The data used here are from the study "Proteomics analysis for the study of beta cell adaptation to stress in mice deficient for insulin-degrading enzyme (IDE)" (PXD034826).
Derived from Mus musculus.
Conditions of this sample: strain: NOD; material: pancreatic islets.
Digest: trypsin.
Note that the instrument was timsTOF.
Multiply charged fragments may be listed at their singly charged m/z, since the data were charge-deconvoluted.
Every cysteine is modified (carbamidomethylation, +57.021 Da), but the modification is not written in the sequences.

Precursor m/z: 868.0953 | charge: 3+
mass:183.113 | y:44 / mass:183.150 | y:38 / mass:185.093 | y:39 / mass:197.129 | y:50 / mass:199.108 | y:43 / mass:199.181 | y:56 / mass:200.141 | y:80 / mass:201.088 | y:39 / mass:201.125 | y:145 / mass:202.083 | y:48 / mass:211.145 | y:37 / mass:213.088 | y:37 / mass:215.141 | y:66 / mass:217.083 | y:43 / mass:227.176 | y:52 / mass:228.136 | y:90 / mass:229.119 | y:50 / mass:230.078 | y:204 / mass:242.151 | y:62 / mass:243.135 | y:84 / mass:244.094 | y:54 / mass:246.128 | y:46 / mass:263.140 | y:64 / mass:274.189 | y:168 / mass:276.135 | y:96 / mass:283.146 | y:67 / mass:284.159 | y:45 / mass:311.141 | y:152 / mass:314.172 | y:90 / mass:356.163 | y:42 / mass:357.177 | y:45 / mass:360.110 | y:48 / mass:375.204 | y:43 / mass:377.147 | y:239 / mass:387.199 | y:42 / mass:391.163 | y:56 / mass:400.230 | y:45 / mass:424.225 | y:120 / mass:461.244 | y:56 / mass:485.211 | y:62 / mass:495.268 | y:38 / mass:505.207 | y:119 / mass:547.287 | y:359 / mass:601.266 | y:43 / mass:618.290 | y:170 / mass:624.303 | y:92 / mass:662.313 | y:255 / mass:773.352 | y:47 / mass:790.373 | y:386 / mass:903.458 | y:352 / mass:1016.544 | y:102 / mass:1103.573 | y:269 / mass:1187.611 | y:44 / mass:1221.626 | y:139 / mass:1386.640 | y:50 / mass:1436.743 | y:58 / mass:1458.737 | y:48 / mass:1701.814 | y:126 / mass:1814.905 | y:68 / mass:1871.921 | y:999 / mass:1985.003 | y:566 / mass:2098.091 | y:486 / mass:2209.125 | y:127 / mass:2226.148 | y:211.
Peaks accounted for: y2+ at 274.19, y5+ at 547.29, y6+ at 662.31, y7+ at 790.37, y8+ at 903.46, y9+ at 1016.54, y10+ at 1103.57, y13+ at 1436.74, y15+ at 1701.81, y16+ at 1814.91, y17+ at 1871.92, y18+ at 1985.00, y19+ at 2098.09, y20+ at 2226.15, b2+ at 230.08, b3+ at 377.15, b4+ at 505.21, b5+ at 618.29, b12+ at 1386.64, y7-NH3+ at 773.35, y20-NH3+ at 2209.13, b5-NH3+ at 601.27, a2+ at 202.08, LS-H2O internal at 183.11, LI-CO internal at 199.18, LS internal at 201.13, LI internal at 227.18, EV internal at 229.12, QL internal at 242.15, QD internal at 244.09, FQ internal at 276.14, LQD internal at 357.18, DFQ internal at 391.16
Proposed sequence: NDFQLIGIQDGYLSLLQDSGEVR with a sodium ion in place of a proton (+21.982 Da); the site is not settled
Estimated confidence: 90%
Taxon: Mus musculus | Neutral mass: 2601.264 Da